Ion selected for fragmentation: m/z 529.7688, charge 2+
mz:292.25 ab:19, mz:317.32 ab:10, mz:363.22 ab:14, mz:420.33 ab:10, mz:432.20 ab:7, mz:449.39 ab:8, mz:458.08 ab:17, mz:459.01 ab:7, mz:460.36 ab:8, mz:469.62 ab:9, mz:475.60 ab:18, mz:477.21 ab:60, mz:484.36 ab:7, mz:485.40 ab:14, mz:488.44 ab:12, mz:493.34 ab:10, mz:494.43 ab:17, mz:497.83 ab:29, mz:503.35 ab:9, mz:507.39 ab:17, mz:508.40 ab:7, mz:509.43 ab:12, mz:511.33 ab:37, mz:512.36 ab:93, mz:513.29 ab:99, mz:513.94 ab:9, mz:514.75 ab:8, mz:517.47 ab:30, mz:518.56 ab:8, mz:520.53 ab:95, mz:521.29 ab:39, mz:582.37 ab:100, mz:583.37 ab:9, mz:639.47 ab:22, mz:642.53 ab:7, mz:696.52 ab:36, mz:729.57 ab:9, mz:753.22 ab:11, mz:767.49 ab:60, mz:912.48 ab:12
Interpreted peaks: y6 = 582.37; parent-18^2+ = 520.53; b4 = 477.21; y8 = 767.49; y7 = 696.52; b2 = 292.25; y9^2+ = 458.08; b3 = 363.22; y5 = 485.40; b9 = 912.48; y3 = 317.32; y6 isotope = 583.37; b4-17 = 460.36
Call: [+57.0215]-SM[+15.9949]ANPPAAVK (prob. 0.80)

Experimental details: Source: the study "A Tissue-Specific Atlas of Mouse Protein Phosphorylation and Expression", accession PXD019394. The sample originates from Mus musculus. Experimental condition: run type: fraction series; material: brain; extract: whole proteome, in-gel tryptic digest; fraction: 1. The digestion used trypsin. The fragmentation method was CID, and the measurements were made on LTQ Orbitrap. Fragment masses are of low resolution, good to about 0.5 m/z.